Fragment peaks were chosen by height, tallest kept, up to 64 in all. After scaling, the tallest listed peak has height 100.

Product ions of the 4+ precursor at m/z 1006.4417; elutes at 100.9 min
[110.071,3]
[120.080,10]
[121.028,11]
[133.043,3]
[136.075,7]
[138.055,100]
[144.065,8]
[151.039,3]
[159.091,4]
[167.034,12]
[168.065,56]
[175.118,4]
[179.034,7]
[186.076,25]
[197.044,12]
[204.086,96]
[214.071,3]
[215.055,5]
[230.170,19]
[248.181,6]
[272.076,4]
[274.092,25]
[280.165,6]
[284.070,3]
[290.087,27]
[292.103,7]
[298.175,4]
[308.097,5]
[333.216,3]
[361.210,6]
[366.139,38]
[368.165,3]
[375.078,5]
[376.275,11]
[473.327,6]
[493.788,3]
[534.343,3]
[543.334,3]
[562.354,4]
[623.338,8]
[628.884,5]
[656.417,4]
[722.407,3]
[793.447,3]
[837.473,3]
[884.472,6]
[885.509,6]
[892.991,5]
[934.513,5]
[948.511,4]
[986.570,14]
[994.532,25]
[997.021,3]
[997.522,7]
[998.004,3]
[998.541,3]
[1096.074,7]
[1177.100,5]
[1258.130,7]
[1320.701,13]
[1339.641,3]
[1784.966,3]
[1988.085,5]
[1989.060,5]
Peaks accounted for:
376.275: y1+
534.343: y3+
722.407: b4+
793.447: b5+
138.055: HexNAc fragment
144.065: HexNAc fragment
168.065: HexNAc-2H2O
186.076: HexNAc-H2O
204.086: HexNAc
274.092: NeuAc-H2O
292.103: NeuAc
366.139: HexHexNAc
892.991: Y0++
994.532: Y1++
1096.074: Y2++
1177.100: Y3++
1258.130: Y4++
1784.966: Y0+
1988.085: Y1+
120.080: imm F
159.091: imm W
230.170: whole tag
Peptide candidates:
  [TMT6plex]-TFMLAASWNGTK[TMT6plex] with an N-glycan of about 2238 Da, composition not settled, 0.90

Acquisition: Species sampled: Bos taurus. Recorded for this sample: material: serum; time: 12-24 h after calving; mixed groups: retained placenta and physiologic puerperium samples plus pooled internal standard. Digestion of the proteins employed trypsin. Acquired on Q Exactive.